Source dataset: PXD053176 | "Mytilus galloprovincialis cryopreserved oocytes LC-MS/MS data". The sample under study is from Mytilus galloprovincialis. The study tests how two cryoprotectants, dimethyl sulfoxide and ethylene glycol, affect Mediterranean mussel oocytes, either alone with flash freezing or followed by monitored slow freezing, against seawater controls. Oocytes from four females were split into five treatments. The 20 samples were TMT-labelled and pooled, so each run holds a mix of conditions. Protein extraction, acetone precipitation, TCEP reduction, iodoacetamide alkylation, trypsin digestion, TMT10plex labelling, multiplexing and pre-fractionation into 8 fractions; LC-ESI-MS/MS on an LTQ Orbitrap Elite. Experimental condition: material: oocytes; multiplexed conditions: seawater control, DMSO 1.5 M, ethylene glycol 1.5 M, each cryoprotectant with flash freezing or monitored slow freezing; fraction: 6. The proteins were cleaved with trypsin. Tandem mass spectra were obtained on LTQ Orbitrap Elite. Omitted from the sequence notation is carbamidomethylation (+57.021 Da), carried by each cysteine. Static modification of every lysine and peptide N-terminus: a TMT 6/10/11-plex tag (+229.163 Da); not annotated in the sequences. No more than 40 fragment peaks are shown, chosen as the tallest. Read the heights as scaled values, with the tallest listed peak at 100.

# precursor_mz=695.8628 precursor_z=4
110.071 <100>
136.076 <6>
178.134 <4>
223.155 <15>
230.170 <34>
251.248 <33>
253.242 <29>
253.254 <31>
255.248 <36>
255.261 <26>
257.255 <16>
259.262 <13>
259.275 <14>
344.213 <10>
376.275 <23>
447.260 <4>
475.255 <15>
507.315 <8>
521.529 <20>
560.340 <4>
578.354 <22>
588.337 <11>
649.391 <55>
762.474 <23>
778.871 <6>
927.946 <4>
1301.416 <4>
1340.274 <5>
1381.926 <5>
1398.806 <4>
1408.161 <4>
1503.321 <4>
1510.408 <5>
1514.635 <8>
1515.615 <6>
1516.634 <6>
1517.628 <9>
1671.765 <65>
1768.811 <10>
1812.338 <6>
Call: NMINTGDRFDYDPLHIAAMK
Match confidence: very high
Alternatives: none
Modified residues: only the fixed ones
Formula: C117[13C]8H196N30[15N]2O35S2
Theoretical neutral mass: 2779.4191 Da
Matched intensity: 56%
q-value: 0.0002
Source protein: Ion transport domain-containing protein (MGAL_10B009015, A0A8B6GIP7)
Organism: Mytilus galloprovincialis
Precursor neutral mass: 2779.422 Da
Fragment annotation:
| m/z | ion |
|---|---|
| 110.07 | imm(H) |
| 1671.77 | b12 |
| 649.39 | y4 |
| 230.17 | intact tag |
| 376.28 | y1 |
| 762.47 | y5 |
| 578.35 | y3 |
| 475.26 | b2 |
| 588.34 | b3 |
| 344.21 | b1 |
| 1768.81 | b13 |
| 507.32 | y2 |
| 136.08 | imm(Y) |
| 778.87 | b11++ |
| 447.26 | a2 |
| 560.34 | a3 |